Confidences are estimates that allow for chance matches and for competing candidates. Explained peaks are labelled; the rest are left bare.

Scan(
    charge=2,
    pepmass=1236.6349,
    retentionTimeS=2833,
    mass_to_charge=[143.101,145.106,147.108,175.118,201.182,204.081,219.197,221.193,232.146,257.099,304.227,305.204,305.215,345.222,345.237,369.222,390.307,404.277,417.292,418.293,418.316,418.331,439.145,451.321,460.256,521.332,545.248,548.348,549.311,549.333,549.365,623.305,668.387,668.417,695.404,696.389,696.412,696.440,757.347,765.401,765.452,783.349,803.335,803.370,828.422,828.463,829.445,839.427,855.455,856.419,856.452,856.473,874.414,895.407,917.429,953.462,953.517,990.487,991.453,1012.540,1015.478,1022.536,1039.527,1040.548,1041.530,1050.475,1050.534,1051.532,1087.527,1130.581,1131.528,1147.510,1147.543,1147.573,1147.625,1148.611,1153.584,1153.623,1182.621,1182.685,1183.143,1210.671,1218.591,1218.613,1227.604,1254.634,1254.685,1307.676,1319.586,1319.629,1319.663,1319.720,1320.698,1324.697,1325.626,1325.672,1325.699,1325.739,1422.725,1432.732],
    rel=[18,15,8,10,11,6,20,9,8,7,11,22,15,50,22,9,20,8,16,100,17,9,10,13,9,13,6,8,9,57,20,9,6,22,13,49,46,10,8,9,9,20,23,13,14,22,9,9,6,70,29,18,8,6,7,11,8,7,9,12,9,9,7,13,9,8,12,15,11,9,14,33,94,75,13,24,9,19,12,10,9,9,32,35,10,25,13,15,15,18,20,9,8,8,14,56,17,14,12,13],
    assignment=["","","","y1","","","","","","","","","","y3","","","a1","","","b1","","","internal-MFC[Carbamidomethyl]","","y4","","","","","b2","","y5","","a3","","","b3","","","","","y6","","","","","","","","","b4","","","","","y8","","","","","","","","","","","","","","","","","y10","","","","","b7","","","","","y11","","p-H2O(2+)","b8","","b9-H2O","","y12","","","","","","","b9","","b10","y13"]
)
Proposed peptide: [iTRAQ8plex]-LMFC[Carbamidomethyl]PSITAPPGLC[Carbamidomethyl]YDIGR (very high, 99%)
Molecular formula: C103[13C]7H174N27[15N]O30S3
Calculated mass: 2471.2318 Da
Precursor mass error: +9.5 ppm
Bonds covered: 15 of 18
Source protein: Uncharacterized protein (Ahy_A05g023774, A0A445D4G8)
Protein positions: 156-174
Organism: Arachis hypogaea
Observed mass: 2471.255 Da

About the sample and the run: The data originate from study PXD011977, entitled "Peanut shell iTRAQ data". The specimen is from Arachis hypogaea. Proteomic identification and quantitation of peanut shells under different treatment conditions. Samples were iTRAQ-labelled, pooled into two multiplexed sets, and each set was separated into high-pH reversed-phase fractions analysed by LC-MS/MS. Sample details: run type: fraction series; material: shell; extract: high-pH reversed-phase peptide fraction; itraq channels: mixed treatment conditions. Peptides were generated by digestion with trypsin. These spectra were measured on TripleTOF 5600.